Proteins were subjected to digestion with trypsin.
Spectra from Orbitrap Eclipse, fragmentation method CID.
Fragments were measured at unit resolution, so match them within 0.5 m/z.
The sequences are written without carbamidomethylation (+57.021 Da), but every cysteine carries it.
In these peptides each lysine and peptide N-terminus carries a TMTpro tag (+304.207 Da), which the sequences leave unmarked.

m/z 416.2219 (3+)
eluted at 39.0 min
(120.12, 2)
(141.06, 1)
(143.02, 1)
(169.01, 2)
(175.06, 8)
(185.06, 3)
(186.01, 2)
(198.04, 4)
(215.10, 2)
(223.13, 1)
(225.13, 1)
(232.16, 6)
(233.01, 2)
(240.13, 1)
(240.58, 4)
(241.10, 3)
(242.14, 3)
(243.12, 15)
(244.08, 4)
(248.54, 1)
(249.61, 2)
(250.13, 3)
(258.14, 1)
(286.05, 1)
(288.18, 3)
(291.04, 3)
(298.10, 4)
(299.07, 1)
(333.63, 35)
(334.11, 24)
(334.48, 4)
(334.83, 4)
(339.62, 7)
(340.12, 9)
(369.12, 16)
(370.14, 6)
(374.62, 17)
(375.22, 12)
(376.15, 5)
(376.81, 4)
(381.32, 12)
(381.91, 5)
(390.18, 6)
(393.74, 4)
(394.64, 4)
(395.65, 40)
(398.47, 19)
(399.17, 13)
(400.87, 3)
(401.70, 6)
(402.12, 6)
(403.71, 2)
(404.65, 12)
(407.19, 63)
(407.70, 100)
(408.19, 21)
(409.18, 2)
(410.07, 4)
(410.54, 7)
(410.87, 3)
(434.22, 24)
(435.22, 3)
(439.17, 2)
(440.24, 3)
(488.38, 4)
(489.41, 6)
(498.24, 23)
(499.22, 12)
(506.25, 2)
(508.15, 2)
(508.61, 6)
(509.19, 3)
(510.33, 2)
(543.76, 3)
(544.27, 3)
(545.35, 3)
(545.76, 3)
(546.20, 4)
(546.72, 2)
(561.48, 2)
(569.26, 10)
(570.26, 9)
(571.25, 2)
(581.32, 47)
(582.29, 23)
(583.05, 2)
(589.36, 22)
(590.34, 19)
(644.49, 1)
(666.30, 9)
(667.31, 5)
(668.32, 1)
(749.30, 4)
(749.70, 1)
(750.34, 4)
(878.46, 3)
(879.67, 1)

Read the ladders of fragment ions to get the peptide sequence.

The precursor, m/z 416.2219 with charge state 3+, has neutral mass 1245.644 Da.

y series read C-terminus first; origin at water plus a proton (19.018):
y1 175.06: +156.04 = R
y2 232.16: +57.10 = G
y3 369.12: +136.96 = H
y4 498.24: +129.12 = E
y5 569.26: +71.02 = A
y6 666.30: +97.04 = P
Intact peptide (MH+) less the final y ion: 580.35 = a gap that could be E + F, or E + M(+15.99), or L/I + Y, after taking off the terminal +304.21

Starting from a proton (1.007), the b series reads from the N-terminus:
b1 434.22: +433.21 = E with the terminal +304.21
b2 581.32: +147.10 = F
b? 878.46: +297.14 = a gap that could be C(+57.02) + H
Final b -> MH+ less water: 350.18 = a gap, left open

The matching peptide is EFPAEHGR; 1245.643 Da is its calculated mass.

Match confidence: very strong
Interpreted peaks: y1 (175.06); y2 (232.16); y3 (369.12); y4 (498.24); y5 (569.26); y6 (666.30); y6^2 (333.63); y7^2 (407.70); b1 (434.22); b2 (581.32); b4^2 (375.22); b5 (878.46); immonium F (120.12); b1 M+1 (435.22); b2 M+1 (582.29); y6 M+1 (667.31)